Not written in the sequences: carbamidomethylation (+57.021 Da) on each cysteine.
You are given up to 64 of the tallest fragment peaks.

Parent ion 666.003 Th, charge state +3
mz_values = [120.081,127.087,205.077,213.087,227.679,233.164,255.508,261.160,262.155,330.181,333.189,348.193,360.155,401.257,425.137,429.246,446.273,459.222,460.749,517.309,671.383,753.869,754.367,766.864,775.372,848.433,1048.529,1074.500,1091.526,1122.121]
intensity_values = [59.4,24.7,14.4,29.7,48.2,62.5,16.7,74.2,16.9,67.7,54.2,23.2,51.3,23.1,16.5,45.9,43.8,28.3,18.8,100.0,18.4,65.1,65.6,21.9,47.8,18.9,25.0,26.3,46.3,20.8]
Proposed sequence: LFSVPDFVGDACK(carb)AIASR (confidence 90%)
PTMs: carbamylation on K13
Bond coverage: 7 of 17
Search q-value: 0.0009
Organism: Homo sapiens
Assignments: y3 333.189, y4 446.273, y5 517.309, y10 1091.526, y14 2+ 775.372, b2 261.160, b3 348.193, y6-NH3 671.383, y10-NH3 1074.500, b3-H2O 330.181, b4-H2O 429.246, b14-H2O 2+ 766.864, a2 233.164, PD internal 213.087, PDF internal 360.155, VPDF internal 459.222, imm F 120.081

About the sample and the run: The biological material was derived from Homo sapiens. Conditions of this sample: material: colon biopsy tissue; clinical group: severe ulcerative colitis; treatment: none (no infliximab history). Proteins were proteolysed with trypsin. The instrument in this experiment was Orbitrap Exploris 480; ions were fragmented by HCD.